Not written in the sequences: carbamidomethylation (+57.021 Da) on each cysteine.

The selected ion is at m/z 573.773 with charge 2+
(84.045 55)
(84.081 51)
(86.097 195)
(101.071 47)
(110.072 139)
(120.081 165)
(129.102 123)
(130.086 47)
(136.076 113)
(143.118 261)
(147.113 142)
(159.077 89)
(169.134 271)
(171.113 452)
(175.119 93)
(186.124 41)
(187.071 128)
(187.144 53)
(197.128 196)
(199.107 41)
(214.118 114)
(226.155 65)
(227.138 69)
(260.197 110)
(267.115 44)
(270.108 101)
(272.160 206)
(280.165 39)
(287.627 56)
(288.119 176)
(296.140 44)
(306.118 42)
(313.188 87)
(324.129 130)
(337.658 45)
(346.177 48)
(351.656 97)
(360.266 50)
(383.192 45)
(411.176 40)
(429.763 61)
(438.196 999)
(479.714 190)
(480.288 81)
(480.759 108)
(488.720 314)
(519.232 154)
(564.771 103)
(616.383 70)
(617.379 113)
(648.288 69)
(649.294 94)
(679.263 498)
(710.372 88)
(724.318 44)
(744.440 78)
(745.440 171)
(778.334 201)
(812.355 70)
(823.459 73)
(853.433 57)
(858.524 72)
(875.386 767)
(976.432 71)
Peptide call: GLTPVCSCPR - 99%
Chemical formula: C46H79N15O15S2 | Theoretical neutral mass: 1145.5321 Da | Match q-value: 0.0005 | Protein: EGF-like domain-containing protein (PSYICH_LOCUS3499, A0A9P0G6Z4) | Location: 319-328 | Species: Psylliodes chrysocephalus
Annotation:
y(7)^2	438.196
y(5)	679.263
b(2)	171.113
y(8)^2	488.720
internal-PV-CO	169.134
a(2)	143.118
b(3)	272.160
y(6)	778.334
internal-PV	197.128
imm L/I	86.097
y(8)-H2O^2	479.714
y(4)	519.232
p-H2O^2	564.771
y(1)	175.119
y(8)	976.432
internal-TP	199.107

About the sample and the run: Biological source: Psylliodes chrysocephalus. Digestion enzyme: trypsin. Fragmentation was carried out by HCD, with Q Exactive as the instrument.